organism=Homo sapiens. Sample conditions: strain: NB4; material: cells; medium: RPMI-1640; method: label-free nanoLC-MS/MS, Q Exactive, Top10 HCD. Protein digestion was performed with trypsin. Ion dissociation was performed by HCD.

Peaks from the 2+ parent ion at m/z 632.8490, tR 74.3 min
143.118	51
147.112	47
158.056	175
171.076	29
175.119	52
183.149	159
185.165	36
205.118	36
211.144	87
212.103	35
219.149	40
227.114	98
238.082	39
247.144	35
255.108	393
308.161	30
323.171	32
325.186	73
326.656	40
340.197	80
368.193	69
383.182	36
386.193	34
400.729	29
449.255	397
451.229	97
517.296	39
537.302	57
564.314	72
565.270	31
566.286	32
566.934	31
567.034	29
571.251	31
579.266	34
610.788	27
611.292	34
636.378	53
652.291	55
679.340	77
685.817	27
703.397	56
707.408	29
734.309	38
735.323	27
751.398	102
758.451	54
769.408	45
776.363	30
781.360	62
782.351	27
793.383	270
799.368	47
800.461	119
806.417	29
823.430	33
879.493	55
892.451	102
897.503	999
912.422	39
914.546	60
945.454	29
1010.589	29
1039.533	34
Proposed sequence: [+43.0058]-NPLPPSVGVVDK
Conf.: firm, 99%
Molecular formula: C56H93N15O18; Calculated monoisotopic mass: 1263.6823 Da; Protein: SERPINE1 mRNA-binding protein 1 (SERBP1, Q8NC51); Residues: 80-91; Order not shown by the fragments: S6-V7, G8-D11
Fragment annotation:
* 147.11 = y1
* 158.06 = b1
* 183.15 = internal PL-CO
* 211.14 = internal PL
* 227.11 = a2
* 238.08 = b2-NH3
* 255.11 = b2
* 340.20 = a3
* 368.19 = b3
* 400.73 = y8++
* 449.26 = y9++
* 517.30 = y5
* 537.30 = internal PPSVGV
* 703.40 = y7
* 879.49 = y9-H2O
* 897.50 = y9
* 1010.59 = y10